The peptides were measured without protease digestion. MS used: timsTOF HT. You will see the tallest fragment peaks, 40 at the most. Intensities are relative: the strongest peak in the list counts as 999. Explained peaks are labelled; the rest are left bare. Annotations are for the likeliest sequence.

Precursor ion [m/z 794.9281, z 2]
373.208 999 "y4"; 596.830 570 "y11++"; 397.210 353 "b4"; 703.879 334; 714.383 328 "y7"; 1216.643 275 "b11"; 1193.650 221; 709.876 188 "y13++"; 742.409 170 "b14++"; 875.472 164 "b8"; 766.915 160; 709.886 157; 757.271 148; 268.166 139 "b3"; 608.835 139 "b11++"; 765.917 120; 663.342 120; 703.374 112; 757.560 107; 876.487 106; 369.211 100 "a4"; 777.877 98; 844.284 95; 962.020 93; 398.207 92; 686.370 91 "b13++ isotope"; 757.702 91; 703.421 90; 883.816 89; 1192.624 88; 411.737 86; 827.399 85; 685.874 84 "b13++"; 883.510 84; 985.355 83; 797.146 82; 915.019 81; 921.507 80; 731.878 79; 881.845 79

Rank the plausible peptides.
LGPEPPRQPPFPGLS (prob. 99%)

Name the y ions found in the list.
y4, y7, y11 and y13.

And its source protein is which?
Acyl-coenzyme A diphosphatase NUDT19 (Nudt19, P11930), residues 76 to 90.

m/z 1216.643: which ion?
That peak, m/z 1216.643, is b11: the first 11 residues (LGPEPPRQPPF), charge 1+.